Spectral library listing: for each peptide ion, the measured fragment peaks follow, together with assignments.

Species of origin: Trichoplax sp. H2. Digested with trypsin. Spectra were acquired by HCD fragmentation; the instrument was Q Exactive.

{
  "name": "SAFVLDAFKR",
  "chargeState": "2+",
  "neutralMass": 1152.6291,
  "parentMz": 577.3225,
  "mzs": [84.045,84.081,86.097,87.056,96.756,101.071,102.055,104.053,120.081,129.102,130.086,131.081,133.043,136.076,143.118,147.112,159.076,175.119,187.144,199.181,219.149,221.084,247.144,249.158,261.122,268.166,285.009,306.144,355.069,375.219,377.221,424.750,498.286,521.318,545.309,636.348,671.363,749.427,848.504,995.567],
  "intensities": [13,22,72,5,11,15,13,10,100,24,9,19,9,50,5,11,15,27,15,5,21,10,10,17,10,5,15,48,55,10,5,5,13,21,10,31,5,52,22,5],
  "annotation": ["","imm(K-NH3)","imm(L/I)","","","","","","imm(F)","","","a2+","","","","","b2+","y1+","","","internal FV-CO","","internal FV","","","","","b3+","","y6++","","y7++","y8++","y4+","","y5+","","y6+","y7+","y8+"]
}
ID confidence: 0.99

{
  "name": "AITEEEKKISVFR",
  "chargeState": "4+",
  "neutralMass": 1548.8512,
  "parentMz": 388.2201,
  "mzs": [107.029,111.044,120.081,124.999,129.043,129.054,129.102,130.086,133.085,140.071,151.055,157.133,168.066,169.025,173.068,175.119,185.092,185.128,203.103,213.087,231.097,240.134,260.964,305.162,322.186,416.231,439.283,455.913,494.798,508.289,539.251,559.322,568.326,583.275,621.365,623.842,632.848,683.377,683.871,749.467],
  "intensities": [11,12,20,10,5,15,73,5,14,18,15,100,5,5,12,25,5,11,52,6,24,14,89,5,21,10,13,5,6,55,5,34,19,5,30,10,14,13,17,20],
  "annotation": ["","","imm(F)","","","","","","","","","a2+","","","","y1+","","b2+","internal TE-CO","internal TE-H2O","internal TE","","","y2-NH3+","y2+","","y7++","y11+++","y8-H2O++","y4+","","y9-H2O++","y9++","","y5+","y10-H2O++","y10++","y11++","","y6+"]
}
ID confidence: 0.99